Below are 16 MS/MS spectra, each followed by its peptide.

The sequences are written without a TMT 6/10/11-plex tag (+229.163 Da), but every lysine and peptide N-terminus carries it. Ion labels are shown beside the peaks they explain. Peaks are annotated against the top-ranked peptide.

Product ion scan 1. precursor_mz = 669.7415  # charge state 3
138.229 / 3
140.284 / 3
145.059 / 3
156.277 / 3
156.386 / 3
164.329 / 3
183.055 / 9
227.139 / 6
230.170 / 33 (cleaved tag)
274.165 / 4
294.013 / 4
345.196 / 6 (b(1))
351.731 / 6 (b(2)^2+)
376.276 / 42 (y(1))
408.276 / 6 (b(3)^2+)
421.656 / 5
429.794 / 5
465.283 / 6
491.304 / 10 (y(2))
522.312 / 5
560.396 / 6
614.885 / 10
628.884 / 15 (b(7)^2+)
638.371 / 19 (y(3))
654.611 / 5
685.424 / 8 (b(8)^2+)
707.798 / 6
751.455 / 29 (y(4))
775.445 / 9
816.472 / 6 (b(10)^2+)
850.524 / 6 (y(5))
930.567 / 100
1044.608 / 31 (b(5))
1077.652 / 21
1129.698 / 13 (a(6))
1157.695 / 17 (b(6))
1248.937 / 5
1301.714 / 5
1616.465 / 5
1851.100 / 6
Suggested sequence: DKLNDLVLFDK (confidence 0.95)
Chemical formula: C84[13C]12H158N17[15N]3O25; Cleavages seen: 9 of 10; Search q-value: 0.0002

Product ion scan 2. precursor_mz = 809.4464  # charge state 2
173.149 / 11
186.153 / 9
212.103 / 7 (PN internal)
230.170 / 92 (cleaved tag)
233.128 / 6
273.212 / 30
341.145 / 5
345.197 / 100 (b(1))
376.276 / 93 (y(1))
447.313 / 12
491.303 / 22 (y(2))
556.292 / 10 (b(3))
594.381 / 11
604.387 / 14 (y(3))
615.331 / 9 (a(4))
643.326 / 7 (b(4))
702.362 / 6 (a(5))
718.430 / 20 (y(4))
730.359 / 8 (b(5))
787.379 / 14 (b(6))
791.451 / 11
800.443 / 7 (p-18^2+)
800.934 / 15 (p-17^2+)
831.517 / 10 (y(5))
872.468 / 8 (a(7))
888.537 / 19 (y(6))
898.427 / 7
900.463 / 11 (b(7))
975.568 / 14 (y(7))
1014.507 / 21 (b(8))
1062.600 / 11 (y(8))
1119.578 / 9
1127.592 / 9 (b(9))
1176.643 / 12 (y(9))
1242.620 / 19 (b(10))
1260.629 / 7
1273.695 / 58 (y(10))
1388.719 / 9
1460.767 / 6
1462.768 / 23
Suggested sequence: DPNSSGLNLDK (confidence 0.99)
Chemical formula: C63[13C]8H118N16[15N]2O24; Cleavages seen: 10 of 10; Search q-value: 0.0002

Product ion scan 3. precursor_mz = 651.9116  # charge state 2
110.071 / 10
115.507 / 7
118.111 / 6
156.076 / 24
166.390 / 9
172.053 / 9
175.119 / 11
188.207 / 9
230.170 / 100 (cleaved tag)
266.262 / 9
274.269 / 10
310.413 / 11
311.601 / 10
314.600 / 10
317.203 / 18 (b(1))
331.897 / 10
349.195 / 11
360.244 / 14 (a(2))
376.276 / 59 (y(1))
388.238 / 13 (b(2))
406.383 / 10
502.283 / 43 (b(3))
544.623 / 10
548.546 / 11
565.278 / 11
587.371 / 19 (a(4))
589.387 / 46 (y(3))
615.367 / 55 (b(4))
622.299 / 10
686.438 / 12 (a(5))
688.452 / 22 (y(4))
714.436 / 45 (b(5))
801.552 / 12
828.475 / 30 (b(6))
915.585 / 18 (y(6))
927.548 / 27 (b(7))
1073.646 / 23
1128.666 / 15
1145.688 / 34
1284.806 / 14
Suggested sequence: SANLVNVK (confidence 0.99)
Chemical formula: C52[13C]8H105N13[15N]2O16; Cleavages seen: 7 of 7; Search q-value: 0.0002

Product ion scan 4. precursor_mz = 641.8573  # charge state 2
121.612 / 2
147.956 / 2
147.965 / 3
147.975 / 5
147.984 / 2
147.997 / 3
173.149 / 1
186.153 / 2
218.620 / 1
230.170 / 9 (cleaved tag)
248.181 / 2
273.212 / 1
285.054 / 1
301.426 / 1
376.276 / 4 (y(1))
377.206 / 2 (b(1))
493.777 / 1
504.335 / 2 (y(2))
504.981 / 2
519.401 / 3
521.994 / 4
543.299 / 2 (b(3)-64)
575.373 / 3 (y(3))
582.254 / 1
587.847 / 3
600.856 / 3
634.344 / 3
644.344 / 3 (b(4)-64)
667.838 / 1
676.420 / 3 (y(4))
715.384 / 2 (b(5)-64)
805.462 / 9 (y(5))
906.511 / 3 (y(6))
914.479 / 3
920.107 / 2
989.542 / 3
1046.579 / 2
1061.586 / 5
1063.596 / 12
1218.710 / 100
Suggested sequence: M[+15.9949]TETAQK (confidence 0.90)
Chemical formula: C48[13C]8H97N11[15N]2O18S; Cleavages seen: 6 of 6; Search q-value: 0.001

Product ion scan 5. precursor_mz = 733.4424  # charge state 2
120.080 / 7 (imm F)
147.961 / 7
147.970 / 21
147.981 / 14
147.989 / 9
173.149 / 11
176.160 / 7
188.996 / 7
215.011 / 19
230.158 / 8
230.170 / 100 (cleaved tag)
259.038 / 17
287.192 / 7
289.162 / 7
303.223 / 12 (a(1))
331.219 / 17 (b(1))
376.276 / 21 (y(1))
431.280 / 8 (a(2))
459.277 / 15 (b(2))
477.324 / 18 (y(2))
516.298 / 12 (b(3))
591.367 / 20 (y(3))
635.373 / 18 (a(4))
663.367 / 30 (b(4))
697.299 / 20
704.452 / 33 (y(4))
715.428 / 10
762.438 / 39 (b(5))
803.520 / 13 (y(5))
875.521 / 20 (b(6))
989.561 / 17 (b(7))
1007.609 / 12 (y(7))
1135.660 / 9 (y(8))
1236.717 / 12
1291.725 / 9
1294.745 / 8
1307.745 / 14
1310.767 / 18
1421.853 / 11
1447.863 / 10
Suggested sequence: TQGFVLNTK (confidence 0.99)
Chemical formula: C61[13C]8H114N14[15N]2O18; Cleavages seen: 8 of 8; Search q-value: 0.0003

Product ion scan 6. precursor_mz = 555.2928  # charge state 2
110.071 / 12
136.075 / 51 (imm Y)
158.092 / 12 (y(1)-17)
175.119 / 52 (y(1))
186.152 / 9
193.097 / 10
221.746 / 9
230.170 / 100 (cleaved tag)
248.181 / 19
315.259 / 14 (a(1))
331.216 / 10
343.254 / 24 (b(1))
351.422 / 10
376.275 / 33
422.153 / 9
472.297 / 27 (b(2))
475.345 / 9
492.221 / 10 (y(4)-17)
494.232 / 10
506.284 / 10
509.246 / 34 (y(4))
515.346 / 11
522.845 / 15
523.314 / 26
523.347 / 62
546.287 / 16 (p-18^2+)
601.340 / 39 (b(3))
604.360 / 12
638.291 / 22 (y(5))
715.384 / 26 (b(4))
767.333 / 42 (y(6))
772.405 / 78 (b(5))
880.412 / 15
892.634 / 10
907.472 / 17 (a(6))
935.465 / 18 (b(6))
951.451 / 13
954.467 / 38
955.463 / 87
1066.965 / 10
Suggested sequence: LEENGYR (confidence 0.99)
Chemical formula: C45[13C]4H77N12[15N]O16; Cleavages seen: 6 of 6; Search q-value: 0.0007

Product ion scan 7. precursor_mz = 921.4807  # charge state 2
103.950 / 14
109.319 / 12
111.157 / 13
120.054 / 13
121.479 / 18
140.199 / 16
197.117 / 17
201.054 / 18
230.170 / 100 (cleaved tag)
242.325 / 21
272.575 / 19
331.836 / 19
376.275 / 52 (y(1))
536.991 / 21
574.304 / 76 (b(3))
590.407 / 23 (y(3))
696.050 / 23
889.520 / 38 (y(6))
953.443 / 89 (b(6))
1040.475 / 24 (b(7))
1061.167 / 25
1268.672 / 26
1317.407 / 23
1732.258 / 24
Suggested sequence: TQDYTDSPDTLK (confidence 0.90)
Chemical formula: C74[13C]8H130N16[15N]2O29; Cleavages seen: 5 of 11; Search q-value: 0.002

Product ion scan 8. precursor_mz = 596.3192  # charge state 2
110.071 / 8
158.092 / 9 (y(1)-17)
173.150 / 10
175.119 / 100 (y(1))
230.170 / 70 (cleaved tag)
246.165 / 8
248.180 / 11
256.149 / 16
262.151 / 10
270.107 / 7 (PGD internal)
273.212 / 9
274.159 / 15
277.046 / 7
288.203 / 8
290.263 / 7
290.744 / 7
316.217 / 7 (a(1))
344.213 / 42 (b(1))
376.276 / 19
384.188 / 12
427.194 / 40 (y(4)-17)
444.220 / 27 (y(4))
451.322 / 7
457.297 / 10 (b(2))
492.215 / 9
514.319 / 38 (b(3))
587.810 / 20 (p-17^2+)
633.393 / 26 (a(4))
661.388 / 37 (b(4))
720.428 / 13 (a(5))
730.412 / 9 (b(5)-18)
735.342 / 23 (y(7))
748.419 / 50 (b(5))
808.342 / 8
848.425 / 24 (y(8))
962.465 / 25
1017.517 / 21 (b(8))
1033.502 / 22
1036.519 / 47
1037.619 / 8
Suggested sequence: NLGFSPGDR (confidence 0.99)
Chemical formula: C49[13C]4H83N14[15N]O16; Cleavages seen: 6 of 8; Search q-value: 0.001

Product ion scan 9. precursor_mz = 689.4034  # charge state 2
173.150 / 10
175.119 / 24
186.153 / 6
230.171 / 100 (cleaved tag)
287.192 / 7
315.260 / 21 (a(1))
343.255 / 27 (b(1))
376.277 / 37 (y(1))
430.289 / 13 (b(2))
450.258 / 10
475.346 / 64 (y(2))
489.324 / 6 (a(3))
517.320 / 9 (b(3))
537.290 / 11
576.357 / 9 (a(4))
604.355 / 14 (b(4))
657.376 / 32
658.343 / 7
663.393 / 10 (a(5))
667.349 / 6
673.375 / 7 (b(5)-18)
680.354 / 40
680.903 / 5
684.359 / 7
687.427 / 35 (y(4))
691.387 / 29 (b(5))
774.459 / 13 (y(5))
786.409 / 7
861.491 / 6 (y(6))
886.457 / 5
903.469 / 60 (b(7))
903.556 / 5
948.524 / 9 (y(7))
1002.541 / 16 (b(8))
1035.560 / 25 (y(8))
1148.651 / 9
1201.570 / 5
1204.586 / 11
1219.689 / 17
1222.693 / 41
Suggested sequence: LSSSSPDVK (confidence 0.99)
Chemical formula: C54[13C]8H106N12[15N]2O20; Cleavages seen: 7 of 8; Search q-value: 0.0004

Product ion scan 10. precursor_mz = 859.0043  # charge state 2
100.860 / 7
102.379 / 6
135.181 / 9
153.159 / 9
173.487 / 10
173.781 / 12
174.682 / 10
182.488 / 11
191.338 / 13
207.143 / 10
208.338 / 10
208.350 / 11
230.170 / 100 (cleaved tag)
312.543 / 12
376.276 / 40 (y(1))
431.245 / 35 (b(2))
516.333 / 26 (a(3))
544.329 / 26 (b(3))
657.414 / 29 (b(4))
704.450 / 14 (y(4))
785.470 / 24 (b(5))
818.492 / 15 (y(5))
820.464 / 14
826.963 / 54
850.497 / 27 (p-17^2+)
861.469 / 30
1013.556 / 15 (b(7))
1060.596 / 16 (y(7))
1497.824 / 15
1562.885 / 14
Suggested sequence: SNLLQNNLNTK (confidence 0.99)
Chemical formula: C68[13C]8H131N19[15N]2O23; Cleavages seen: 7 of 10; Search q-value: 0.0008

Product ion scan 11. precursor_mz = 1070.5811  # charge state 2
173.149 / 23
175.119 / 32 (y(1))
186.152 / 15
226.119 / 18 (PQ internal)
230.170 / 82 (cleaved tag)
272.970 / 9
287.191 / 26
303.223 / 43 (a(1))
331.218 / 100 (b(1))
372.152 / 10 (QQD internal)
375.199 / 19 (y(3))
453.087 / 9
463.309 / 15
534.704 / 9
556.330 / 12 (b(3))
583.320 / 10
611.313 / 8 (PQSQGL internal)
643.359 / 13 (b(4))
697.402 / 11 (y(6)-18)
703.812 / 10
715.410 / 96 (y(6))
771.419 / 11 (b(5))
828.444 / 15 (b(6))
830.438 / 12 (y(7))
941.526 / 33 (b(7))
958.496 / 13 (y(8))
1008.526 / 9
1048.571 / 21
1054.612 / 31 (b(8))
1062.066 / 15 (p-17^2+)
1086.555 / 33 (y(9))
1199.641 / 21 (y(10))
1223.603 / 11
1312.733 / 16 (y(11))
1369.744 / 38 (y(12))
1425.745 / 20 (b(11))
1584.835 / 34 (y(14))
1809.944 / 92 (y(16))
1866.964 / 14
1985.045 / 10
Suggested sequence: TPQSQGLIQQDQVIAER (confidence 0.99)
Chemical formula: C88[13C]4H155N26[15N]O31; Cleavages seen: 12 of 16; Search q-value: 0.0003

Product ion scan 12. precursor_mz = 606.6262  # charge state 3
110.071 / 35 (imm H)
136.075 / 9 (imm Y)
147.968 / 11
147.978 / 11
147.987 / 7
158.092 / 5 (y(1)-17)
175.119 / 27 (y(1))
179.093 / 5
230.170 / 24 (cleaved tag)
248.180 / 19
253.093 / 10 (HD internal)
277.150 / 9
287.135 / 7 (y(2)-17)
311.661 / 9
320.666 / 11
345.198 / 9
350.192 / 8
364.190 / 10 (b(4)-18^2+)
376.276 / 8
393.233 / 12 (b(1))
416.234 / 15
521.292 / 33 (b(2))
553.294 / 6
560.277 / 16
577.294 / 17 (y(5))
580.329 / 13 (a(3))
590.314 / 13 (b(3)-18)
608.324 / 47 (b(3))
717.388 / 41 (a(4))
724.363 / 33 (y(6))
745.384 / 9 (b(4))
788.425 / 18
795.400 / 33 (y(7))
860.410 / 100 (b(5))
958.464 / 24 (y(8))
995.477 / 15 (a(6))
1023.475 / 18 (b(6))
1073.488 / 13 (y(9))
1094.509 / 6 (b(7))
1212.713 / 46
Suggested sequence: YQSHDYAFSSVER (confidence 0.99)
Chemical formula: C78[13C]4H117N20[15N]O26; Cleavages seen: 9 of 12; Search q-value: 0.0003

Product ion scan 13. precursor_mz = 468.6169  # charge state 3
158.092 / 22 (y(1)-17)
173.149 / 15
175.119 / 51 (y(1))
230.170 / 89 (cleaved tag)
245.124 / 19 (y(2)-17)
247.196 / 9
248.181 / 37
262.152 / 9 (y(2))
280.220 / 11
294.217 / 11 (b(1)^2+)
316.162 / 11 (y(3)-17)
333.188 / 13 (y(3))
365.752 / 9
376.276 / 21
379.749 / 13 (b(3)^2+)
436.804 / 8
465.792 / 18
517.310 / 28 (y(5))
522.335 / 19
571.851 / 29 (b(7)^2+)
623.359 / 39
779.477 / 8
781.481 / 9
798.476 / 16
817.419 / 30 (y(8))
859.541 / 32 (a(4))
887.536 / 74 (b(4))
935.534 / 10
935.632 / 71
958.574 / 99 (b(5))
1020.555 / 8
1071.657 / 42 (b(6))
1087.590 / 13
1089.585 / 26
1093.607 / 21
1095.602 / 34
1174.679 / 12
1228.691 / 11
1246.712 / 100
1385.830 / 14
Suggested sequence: KGNEAIASR (confidence 0.99)
Chemical formula: C54[13C]8H108N16[15N]2O18; Cleavages seen: 7 of 8; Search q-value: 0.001

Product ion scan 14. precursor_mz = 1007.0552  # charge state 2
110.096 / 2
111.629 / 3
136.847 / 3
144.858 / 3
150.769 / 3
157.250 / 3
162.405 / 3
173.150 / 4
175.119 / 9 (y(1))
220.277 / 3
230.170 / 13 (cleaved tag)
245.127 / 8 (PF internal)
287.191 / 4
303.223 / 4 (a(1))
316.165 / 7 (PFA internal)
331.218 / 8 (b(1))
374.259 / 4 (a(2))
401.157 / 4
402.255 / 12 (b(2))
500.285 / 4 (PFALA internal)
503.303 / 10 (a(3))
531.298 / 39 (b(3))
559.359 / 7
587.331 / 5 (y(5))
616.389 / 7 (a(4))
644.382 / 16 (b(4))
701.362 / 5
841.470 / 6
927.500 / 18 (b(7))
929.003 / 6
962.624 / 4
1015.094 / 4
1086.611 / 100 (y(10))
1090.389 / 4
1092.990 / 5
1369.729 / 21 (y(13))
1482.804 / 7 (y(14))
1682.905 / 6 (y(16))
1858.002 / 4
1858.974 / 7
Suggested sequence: TAELPADPFALAPFPAR (confidence 0.90)
Chemical formula: C92[13C]4H146N21[15N]O25; Cleavages seen: 7 of 16; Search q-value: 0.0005

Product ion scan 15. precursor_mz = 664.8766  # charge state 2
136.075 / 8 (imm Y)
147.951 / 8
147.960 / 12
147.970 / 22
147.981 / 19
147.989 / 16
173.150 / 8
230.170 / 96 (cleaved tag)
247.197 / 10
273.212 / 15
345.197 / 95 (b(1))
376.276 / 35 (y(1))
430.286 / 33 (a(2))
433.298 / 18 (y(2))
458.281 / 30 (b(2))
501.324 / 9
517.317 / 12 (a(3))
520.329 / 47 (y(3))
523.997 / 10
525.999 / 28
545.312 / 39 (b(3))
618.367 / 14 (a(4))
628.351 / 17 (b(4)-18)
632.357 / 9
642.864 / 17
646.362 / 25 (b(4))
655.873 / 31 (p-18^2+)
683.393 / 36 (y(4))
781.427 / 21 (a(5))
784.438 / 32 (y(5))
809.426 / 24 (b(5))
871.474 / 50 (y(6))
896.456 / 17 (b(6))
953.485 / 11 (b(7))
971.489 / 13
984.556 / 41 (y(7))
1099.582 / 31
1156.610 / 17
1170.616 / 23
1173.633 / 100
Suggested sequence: DLSTYSGK (confidence 0.99)
Chemical formula: C53[13C]8H99N11[15N]2O19; Cleavages seen: 7 of 7; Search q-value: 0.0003

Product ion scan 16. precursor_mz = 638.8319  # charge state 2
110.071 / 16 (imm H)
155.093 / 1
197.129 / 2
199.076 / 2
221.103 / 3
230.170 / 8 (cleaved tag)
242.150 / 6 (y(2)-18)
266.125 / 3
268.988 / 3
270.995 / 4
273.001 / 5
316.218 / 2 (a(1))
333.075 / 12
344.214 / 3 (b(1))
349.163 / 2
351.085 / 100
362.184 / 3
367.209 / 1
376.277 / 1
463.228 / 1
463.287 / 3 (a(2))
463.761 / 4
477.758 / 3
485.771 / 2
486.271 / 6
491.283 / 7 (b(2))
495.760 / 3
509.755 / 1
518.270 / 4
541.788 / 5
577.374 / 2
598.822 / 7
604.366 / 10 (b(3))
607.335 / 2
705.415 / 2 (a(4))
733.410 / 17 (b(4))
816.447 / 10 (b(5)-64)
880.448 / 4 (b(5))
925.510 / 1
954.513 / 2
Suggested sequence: NFLEM[+15.9949]HQL (confidence 0.99)
Chemical formula: C54[13C]4H90N13[15N]O16S; Cleavages seen: 5 of 7; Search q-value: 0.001

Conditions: The sample derives from Canis lupus familiaris. Protein digestion was performed with trypsin. For these measurements the instrument was Orbitrap Fusion Lumos.